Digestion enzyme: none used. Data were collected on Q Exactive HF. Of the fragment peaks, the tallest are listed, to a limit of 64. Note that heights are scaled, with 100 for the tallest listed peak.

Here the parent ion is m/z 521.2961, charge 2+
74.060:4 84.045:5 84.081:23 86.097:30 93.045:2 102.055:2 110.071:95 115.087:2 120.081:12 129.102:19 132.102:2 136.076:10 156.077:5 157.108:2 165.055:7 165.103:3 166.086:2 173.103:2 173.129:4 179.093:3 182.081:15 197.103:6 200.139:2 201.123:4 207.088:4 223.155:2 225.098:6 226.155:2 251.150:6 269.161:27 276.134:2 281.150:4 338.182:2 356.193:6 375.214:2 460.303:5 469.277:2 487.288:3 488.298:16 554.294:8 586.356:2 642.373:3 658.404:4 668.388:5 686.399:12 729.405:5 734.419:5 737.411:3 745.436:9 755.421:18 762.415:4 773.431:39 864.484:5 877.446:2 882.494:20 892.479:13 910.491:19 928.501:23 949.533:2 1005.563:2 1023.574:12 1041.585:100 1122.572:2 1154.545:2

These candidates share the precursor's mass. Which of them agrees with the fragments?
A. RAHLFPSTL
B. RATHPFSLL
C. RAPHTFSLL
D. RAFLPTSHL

D, which is RAFLPTSHL. The b and y ion matches total 2 for A, 2 for B, 2 for C and 9 for D.

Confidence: 0.99
Annotation: y1+ at 132.102, y2+ at 269.161, y3+ at 356.193, y5+ at 554.294, b3+ at 375.214, b4+ at 488.298, b6+ at 686.399, b7+ at 773.431, b8+ at 910.491, y2-H2O+ at 251.150, y3-H2O+ at 338.182, b6-H2O+ at 668.388, b7-H2O+ at 755.421, b8-H2O+ at 892.479, a4+ at 460.303, a6+ at 658.404, a7+ at 745.436, a8+ at 882.494, precursor+ at 1041.585, int. SH-CO at 197.103, int. SH-H2O at 207.088, int. SH at 225.098, immonium T at 74.060, immonium L/I at 86.097, immonium H at 110.071, immonium F at 120.081